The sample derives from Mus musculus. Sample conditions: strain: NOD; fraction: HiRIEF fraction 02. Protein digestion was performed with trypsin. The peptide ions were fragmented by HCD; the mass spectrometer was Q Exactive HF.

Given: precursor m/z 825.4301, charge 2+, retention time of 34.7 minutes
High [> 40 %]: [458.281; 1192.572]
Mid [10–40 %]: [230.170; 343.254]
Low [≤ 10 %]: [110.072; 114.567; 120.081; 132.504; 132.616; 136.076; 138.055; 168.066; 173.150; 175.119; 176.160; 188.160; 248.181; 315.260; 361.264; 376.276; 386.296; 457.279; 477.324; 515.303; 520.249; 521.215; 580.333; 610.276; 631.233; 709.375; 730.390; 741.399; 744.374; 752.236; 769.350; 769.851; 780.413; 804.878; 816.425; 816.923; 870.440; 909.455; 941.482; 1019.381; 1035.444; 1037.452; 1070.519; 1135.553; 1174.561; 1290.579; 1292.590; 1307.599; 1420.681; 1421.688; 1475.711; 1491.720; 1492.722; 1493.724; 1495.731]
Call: (+229.16)-LDGPEEAECTK(+229.16)
Confidence: very high, 99%
Elemental formula: C64[13C]8H118N14[15N]2O25S
Error: +4.4 ppm
Precursor neutral mass: 1648.846 Da
Order taken from the database: P4-E5
Labelled peaks: tag ion = 230.170; a1 = 315.260; b1 = 343.254; y1 = 376.276; b2 = 458.281; y2 = 477.324; b3 = 515.303; y3 = 580.333; y4 = 709.375; b5 = 741.399; y5 = 780.413; prec-18^2+ = 816.425; prec-18^2+ 13C = 816.923; b6 = 870.440; y6 = 909.455; b7 = 941.482; b8 = 1070.519; y8 = 1135.553; y9-18 = 1174.561; y9 = 1192.572; y10-17 = 1290.579; y10 = 1307.599